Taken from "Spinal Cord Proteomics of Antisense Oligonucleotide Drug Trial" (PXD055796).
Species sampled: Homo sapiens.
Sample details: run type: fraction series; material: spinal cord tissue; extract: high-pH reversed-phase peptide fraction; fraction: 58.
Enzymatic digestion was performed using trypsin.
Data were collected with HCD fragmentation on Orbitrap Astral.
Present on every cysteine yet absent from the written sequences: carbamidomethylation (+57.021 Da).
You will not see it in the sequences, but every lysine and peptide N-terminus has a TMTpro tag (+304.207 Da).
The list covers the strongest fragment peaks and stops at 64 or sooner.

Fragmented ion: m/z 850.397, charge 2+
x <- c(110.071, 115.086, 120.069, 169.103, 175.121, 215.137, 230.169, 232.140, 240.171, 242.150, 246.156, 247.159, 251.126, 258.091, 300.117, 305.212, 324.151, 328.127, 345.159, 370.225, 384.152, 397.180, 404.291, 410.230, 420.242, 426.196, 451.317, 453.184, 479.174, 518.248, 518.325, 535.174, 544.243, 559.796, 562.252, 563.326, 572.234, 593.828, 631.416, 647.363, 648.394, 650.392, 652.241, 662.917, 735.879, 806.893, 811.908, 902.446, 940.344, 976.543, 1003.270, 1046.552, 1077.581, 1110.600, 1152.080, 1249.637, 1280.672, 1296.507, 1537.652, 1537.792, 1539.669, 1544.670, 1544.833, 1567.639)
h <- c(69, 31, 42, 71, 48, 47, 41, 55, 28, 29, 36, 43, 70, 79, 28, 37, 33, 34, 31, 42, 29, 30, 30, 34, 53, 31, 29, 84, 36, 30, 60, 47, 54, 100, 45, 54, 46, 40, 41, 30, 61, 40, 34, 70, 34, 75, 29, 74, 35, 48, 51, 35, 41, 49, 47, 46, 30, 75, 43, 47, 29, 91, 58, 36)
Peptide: VNIECVECCGR
Posterior probability: 0.90
Modified residues: only the fixed ones
Chemical formula: C61[13C]7H115N19[15N]2O23S3
Measured neutral mass: 1698.779 Da
Residues whose order the peaks leave open: C5-C9
Fragment assignments: 175.121 (y1) | 232.140 (y2) | 404.291 (b1) | 518.325 (b2) | 535.174 (y4-NH3) | 631.416 (b3) | 940.344 (y7) | 1296.507 (y10)